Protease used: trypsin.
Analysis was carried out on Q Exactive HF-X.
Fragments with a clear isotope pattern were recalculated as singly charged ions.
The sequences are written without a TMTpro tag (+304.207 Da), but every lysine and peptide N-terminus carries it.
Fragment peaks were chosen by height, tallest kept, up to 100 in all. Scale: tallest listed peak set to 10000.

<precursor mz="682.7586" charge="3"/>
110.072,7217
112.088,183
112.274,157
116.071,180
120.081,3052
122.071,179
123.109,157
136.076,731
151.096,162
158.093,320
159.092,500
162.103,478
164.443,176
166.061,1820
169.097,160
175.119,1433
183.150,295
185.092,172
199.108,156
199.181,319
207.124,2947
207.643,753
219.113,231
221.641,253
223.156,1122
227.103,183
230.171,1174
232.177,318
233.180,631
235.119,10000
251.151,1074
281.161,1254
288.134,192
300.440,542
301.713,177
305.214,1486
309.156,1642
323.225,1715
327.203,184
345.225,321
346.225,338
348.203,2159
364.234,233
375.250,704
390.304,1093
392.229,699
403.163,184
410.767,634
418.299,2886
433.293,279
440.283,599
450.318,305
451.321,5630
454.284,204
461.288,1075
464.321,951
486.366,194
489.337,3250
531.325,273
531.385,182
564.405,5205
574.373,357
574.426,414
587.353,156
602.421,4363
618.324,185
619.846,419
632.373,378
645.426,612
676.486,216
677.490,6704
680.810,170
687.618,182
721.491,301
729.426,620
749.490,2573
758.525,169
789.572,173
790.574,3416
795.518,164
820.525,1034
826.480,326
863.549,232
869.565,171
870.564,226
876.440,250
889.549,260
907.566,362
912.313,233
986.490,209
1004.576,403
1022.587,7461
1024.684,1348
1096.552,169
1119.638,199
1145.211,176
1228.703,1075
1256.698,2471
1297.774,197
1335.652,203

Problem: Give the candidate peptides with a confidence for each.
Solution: IAIFASDPHIIIK - 99%

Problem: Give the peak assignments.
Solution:
Imm-H: 110.072
Imm-F: 120.081
internal PH-CO: 207.124
internal FA: 219.113
internal HI-CO: 223.156
internal PH: 235.119
internal HI: 251.151
tag ion: 305.214
internal PHI: 348.203
internal HII: 364.234
a1: 390.304
b1: 418.299
y1: 451.321
internal PHII: 461.288
y5++: 464.321
b2: 489.337
y2: 564.405
internal PHIII: 574.373
a3: 574.426
b3: 602.421
b9-H2O++: 619.846
y3: 677.490
a4: 721.491
b4: 749.490
y4: 790.574
b5: 820.525
b6-H2O: 889.549
b6: 907.566
b7-H2O: 1004.576
b7: 1022.587
y6: 1024.684
b8: 1119.638
a9: 1228.703
b9: 1256.698
y9: 1297.774

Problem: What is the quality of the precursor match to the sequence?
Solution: Calculation gives m/z 682.7584, hence an error of +0.3 ppm.

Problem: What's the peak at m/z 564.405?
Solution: Peak m/z 564.405 -> y2: the last 2 residues (IK), charge 1+.

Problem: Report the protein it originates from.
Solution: Kinase D-interacting substrate of 220 kDa (KIDINS220, Q9ULH0), residues 801 to 813.